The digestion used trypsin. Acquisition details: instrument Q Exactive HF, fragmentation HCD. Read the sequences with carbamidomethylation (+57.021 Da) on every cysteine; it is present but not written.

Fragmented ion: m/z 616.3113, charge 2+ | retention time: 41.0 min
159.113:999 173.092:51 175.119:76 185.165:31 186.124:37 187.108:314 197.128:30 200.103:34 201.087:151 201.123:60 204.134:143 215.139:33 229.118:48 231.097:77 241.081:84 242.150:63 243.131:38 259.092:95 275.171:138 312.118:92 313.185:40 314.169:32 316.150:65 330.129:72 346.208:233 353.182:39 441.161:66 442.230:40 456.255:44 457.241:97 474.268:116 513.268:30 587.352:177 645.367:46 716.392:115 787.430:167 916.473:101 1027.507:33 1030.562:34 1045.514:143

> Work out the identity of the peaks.
| m/z | ion |
|---|---|
| 204.134 | y_2 |
| 275.171 | y_3 |
| 346.208 | y_4 |
| 474.268 | y_5 |
| 587.352 | y_6 |
| 716.392 | y_7 |
| 787.430 | y_8 |
| 916.473 | y_9 |
| 1045.514 | y_10 |
| 187.108 | b_2 |
| 316.150 | b_3 |
| 186.124 | y_2-H2O |
| 457.241 | y_5-NH3 |
| 1027.507 | y_10-H2O |
| 159.113 | a_2 |
| 173.092 | internal-EA-CO |
| 200.103 | internal-QA |
| 201.087 | internal-EA |
| 201.123 | internal-VE-CO |
| 215.139 | internal-EL-CO |
| 229.118 | internal-VE |
| 231.097 | internal-EE-CO |
| 241.081 | internal-EE-H2O |
| 242.150 | internal-LQ |
| 243.131 | internal-EL |
| 259.092 | internal-EE |
| 312.118 | internal-EEA-H2O |
| 313.185 | internal-LQA |
| 314.169 | internal-AEL |
| 330.129 | internal-EEA |
| 442.230 | internal-AELQ |

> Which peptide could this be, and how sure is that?
SVEEAELQAAGK, near certain

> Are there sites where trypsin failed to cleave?
There are none.